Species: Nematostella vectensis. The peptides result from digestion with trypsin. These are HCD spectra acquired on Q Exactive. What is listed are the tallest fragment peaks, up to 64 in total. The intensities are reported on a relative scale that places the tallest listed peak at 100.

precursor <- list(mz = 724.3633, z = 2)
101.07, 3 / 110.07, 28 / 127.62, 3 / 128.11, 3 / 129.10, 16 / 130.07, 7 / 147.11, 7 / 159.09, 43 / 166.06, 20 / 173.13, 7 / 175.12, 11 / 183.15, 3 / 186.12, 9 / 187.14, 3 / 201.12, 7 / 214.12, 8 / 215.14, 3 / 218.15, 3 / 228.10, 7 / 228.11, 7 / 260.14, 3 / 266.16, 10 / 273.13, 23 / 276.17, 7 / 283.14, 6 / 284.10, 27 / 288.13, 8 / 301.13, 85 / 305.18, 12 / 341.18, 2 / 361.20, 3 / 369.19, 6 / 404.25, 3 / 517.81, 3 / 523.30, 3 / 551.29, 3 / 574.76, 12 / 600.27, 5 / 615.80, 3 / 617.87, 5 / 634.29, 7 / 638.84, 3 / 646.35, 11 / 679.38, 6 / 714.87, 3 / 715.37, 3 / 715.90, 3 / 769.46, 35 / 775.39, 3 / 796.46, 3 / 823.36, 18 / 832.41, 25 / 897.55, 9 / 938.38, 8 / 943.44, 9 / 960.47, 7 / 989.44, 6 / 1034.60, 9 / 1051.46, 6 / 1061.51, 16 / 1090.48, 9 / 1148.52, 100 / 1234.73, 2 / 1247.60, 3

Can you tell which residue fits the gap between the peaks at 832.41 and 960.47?
The gap equals 128.06 and corresponds to glutamine (Q), which has a residue mass of 128.06.

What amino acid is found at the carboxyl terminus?
It is lysine (K).

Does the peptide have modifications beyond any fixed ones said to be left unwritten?
No, none to report.

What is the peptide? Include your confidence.
  VTWTQGEGGQVSAK	99%

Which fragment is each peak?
{"147.11": "y1", "218.15": "y2", "305.18": "y3", "404.25": "y4", "646.35": "y7", "775.39": "y8", "832.41": "y9", "960.47": "y10", "1061.51": "y11", "1247.60": "y12", "201.12": "b2", "129.10": "y1-18", "943.44": "y10-17", "369.19": "b3-18", "173.13": "a2", "101.07": "imm(Q)", "159.09": "imm(W)"}
Probable second peptide in the scan: NVSLHKPALEALR/2 at m/z 724.42, with y1 175.12, b2 214.12, b5 551.29, b6 679.38, y7 769.46, y8 897.55, y11 1234.73